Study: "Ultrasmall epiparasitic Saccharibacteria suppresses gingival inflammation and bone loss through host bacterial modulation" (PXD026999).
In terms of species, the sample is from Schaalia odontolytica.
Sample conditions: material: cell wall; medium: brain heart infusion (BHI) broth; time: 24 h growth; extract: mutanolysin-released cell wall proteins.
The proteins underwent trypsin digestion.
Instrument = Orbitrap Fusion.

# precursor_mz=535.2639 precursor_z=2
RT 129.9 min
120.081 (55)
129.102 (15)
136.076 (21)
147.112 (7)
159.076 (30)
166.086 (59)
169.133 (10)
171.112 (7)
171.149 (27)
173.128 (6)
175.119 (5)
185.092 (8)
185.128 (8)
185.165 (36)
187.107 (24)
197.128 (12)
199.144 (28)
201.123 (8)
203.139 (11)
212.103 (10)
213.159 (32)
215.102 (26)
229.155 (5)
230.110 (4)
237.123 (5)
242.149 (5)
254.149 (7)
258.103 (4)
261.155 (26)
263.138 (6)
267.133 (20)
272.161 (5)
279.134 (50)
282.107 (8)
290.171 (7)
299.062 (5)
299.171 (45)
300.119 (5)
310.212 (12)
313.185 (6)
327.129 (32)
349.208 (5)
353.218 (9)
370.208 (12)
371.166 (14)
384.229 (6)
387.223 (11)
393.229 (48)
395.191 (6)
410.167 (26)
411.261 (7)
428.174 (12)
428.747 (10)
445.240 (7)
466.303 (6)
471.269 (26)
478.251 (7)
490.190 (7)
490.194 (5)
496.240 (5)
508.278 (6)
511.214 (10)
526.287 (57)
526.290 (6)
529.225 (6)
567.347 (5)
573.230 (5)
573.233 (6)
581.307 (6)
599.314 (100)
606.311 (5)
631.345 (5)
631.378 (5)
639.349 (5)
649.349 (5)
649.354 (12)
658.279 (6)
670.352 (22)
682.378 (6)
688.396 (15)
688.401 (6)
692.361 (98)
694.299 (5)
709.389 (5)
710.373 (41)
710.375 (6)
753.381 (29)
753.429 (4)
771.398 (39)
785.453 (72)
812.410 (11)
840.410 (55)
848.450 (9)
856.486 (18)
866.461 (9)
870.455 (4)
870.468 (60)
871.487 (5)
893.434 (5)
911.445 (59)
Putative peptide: SAASFQETTK (0.99)
Modified residues: none
Molecular formula: C45H72N12O18
Calculated monoisotopic mass: 1068.5088 Da
Precursor mass error: +4.2 ppm
Intensity explained: 16%
Bonds covered: 7 of 9
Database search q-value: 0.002
Organism: Schaalia odontolytica
Precursor neutral mass: 1068.513 Da
Cleavage: one end was not made by the enzyme
Residues the ladder does not order: S1-A2
Marked peaks: 911.445 y8+ | 840.410 y7+ | 120.081 imm. F | 159.076 b2+ | 753.381 y6+ | 129.102 y1-H2O+ | 212.103 b3-H2O+ | 147.112 y1+ | 478.251 y4+ | 893.434 y8-H2O+ | 606.311 y5+ | 349.208 y3+ | 230.110 b3+